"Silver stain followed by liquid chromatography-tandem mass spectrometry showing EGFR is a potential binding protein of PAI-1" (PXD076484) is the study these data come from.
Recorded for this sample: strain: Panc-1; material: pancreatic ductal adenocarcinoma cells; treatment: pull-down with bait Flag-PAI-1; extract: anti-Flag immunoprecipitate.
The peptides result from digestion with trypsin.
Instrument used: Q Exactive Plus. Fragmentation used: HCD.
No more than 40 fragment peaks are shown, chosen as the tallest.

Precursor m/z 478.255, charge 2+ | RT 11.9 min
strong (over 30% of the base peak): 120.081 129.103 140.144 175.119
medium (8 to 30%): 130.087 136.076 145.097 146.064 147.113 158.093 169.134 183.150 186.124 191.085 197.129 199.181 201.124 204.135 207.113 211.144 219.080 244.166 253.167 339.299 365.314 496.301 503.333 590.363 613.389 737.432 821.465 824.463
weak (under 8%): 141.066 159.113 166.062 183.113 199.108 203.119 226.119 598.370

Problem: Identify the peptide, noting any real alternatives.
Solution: MSFSSLKR [99%]

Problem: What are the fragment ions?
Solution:
m/z 175.119: y1 +R
m/z 503.333: y4 +SLK
m/z 590.363: y5 +S
m/z 737.432: y6 +F
m/z 824.463: y7 +S
m/z 219.080: b2 +MS
m/z 158.093: y1-NH3
m/z 191.085: a2
m/z 120.081: F immonium

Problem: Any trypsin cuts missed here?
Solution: 1: after K7.